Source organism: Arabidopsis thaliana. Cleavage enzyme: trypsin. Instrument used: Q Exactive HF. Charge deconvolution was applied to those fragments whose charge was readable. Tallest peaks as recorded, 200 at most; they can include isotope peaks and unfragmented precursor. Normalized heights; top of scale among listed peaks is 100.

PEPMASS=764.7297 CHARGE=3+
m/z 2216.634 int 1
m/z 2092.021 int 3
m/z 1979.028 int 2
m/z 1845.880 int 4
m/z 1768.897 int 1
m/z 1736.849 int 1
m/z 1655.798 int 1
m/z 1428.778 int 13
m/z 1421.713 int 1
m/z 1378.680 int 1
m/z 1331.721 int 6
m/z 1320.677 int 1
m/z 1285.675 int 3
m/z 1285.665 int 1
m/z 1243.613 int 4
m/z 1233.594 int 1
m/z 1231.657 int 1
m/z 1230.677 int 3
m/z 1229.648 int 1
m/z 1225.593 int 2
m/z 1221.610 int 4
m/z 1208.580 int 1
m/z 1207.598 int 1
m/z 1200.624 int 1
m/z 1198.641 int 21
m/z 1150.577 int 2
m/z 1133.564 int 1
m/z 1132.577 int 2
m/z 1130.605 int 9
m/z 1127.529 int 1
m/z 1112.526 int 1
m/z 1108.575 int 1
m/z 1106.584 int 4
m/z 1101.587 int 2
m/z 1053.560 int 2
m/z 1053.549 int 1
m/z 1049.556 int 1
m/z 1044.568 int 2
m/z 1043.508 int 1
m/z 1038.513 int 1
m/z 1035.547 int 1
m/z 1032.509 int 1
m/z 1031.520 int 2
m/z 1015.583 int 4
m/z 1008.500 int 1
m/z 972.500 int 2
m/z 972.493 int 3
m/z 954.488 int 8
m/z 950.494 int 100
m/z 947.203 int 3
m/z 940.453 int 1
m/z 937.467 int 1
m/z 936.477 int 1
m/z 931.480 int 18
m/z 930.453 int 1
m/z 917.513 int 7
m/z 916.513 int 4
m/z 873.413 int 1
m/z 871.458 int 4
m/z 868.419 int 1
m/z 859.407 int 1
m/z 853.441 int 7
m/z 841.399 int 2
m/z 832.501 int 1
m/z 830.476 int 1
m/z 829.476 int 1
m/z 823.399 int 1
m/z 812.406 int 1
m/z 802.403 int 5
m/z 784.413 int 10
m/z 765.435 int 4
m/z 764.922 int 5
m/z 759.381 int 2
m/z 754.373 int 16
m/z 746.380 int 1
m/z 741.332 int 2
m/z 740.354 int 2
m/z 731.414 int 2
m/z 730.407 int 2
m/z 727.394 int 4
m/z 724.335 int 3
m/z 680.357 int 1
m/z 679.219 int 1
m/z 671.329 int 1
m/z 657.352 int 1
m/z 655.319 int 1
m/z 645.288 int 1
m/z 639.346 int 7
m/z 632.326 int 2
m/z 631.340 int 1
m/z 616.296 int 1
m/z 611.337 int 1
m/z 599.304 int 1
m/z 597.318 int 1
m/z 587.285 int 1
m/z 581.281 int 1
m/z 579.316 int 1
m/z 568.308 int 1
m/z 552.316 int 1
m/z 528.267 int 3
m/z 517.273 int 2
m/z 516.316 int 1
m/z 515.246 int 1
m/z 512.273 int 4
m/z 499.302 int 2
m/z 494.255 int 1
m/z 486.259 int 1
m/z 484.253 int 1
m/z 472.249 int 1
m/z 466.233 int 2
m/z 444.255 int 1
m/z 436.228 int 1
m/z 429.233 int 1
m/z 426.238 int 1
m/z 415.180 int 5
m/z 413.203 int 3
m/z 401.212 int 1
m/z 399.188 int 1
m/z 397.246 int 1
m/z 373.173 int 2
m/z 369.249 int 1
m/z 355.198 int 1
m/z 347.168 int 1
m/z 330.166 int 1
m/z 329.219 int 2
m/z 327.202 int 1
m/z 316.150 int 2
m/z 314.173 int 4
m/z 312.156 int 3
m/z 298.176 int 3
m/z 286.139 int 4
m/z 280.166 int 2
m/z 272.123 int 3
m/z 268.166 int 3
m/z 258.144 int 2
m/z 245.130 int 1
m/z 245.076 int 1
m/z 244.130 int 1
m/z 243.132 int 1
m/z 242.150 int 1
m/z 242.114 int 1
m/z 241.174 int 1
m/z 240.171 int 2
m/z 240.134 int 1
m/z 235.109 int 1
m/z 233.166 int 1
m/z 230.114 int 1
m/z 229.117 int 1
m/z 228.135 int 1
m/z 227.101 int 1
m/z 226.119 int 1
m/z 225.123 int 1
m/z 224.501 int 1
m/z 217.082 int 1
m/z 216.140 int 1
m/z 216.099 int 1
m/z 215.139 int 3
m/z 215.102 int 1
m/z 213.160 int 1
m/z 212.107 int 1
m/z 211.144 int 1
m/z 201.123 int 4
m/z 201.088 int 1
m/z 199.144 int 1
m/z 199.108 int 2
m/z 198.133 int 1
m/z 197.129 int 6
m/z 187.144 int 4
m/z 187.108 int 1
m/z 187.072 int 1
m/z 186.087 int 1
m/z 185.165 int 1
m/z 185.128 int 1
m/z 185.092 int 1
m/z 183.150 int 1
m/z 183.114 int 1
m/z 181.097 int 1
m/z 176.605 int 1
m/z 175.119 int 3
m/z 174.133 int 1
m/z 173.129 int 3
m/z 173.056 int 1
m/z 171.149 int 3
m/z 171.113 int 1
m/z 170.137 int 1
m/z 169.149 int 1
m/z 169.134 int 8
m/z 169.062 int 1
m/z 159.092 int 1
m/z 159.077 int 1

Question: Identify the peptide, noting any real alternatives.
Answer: ISGVESNALTVDGVPVDSYLTR [high]

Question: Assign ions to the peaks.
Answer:
175.119,y(1)
552.316,y(4)
639.346,y(5)
754.373,y(6)
853.441,y(7)
950.494,y(8)
1049.556,y(9)
1106.584,y(10)
1221.610,y(11)
1320.677,y(12)
201.123,b(2)
258.144,b(3)
486.259,b(5)
871.458,b(9)
972.500,b(10)
1243.613,b(13)
183.114,b(2)-H2O
240.134,b(3)-H2O
740.354,b(8)-H2O
954.488,b(10)-H2O
1053.560,b(11)-H2O
173.129,a(2)
169.134,internal VP-CO
173.056,internal DG
185.128,internal AL
186.087,internal NA
187.108,internal VD-CO
187.144,internal LT-CO
197.129,internal VP
215.102,internal VD
215.139,internal LT
217.082,internal ES
226.119,internal SGV-H2O
229.117,internal VE
244.130,internal SGV
272.123,internal VDG
286.139,internal GVE
312.156,internal PVD
316.150,internal VES
373.173,internal SGVE
399.188,internal PVDS
429.233,internal LTVD
170.137,internal VP-CO isotope
174.133,a(2) isotope
198.133,internal VP isotope
216.140,internal LT isotope
245.130,internal SGV isotope

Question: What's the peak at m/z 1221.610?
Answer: m/z: 1221.610 | Ion: y(11) | Description: the last 11 residues (DGVPVDSYLTR), charge 1+

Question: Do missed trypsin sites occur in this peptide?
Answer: Count: 0.

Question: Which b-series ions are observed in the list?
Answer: b2, b3, b5, b9, b10 and b13.

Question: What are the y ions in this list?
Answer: y1, y4, y5, y6, y7, y8, y9, y10, y11 and y12.